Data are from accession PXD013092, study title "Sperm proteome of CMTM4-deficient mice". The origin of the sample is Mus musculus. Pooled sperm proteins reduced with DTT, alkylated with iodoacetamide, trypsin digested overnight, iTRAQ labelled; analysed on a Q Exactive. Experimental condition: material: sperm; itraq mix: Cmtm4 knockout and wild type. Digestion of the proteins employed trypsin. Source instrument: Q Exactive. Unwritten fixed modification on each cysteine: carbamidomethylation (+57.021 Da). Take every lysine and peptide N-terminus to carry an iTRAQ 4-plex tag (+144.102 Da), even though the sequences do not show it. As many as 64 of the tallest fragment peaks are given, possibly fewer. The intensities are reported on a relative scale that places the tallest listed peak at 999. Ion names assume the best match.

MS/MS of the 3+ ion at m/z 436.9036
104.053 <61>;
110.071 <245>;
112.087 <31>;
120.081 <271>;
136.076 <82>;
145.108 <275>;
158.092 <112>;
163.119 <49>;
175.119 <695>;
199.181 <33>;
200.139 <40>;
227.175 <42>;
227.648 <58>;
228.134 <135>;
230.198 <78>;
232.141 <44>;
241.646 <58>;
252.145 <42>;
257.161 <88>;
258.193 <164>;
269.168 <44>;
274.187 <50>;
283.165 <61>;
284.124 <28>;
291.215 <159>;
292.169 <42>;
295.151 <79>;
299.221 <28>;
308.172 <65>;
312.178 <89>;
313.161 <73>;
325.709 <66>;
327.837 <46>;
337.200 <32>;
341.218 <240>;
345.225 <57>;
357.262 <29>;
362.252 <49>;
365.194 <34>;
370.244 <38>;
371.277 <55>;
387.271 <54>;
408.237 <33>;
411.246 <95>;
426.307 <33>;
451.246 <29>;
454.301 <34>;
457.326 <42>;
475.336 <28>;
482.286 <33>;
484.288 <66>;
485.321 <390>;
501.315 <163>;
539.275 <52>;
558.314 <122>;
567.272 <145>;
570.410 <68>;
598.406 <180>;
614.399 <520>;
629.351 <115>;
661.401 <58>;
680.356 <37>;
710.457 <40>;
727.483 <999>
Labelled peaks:
| m/z | ion |
|---|---|
| 175.12 | y1 |
| 312.18 | y2 |
| 411.25 | y3 |
| 558.31 | y4 |
| 629.35 | y5 |
| 308.17 | b1 |
| 567.27 | b3 |
| 680.36 | b4 |
| 158.09 | y1-NH3 |
| 295.15 | y2-NH3 |
| 408.24 | a2 |
| 539.28 | a3 |
| 104.05 | M immonium |
| 110.07 | H immonium |
| 112.09 | R-NH3 immonium |
| 120.08 | F immonium |
| 136.08 | Y immonium |
| 145.11 | intact tag |
Best candidate: YQMLAFVHR
ID confidence: 99%
Modified residues: only the fixed ones
Molecular formula: C58[13C]3H93N16[15N]O13S
Monoisotopic mass: 1307.6930 Da
Error: -3.1 ppm
Backbone bonds with an ion: 7 of 8
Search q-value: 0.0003
Protein: ARF GTPase-activating protein GIT2 (Git2, Q9JLQ2)
Protein positions: 111-119
Organism: Mus musculus
Measured neutral mass: 1307.689 Da
Residues whose order the peaks leave open: Q2-M3